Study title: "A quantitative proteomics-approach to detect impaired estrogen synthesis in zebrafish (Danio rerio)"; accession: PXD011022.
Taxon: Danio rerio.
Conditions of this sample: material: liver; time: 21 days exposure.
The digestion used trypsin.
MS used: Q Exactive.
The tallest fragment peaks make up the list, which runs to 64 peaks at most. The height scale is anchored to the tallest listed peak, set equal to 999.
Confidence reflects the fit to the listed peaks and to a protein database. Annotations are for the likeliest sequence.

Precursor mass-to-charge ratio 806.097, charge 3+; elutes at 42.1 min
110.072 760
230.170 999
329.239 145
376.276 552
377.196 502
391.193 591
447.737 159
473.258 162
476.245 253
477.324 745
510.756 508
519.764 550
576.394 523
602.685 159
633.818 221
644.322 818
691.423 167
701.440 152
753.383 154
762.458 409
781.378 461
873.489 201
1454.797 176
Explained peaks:
| m/z | ion |
|---|---|
| 376.28 | y1 |
| 477.32 | y2 |
| 576.39 | y3 |
| 691.42 | y4 |
| 762.46 | y5 |
| 473.26 | b2 |
| 644.32 | b4 |
| 781.38 | b5 |
| 391.19 | b5(2+) |
| 447.74 | b6(2+) |
| 476.25 | b7(2+) |
| 519.76 | b8(2+) |
| 633.82 | b10(2+) |
| 873.49 | y6-NH3 |
| 510.76 | b8-H2O(2+) |
| 753.38 | a5 |
| 110.07 | imm H |
| 230.17 | intact tag |
Best match: (tmt)-QDNGHLGSVEFIQADVTK(tmt)
Reliability: 99%
Other contenders: none
Elemental formula: C100[13C]8H172N26[15N]2O34
Theoretical neutral mass: 2415.2800 Da
Bond coverage: 12 of 17
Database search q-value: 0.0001
Source protein: phosphoethanolamine N-methyltransferase (pmt, A0A8M9QB56)
Taxon: Danio rerio
Precursor neutral mass: 2415.269 Da
Order not shown by the fragments: Q1-D2, N3-G4, V9-E10, F11-Q13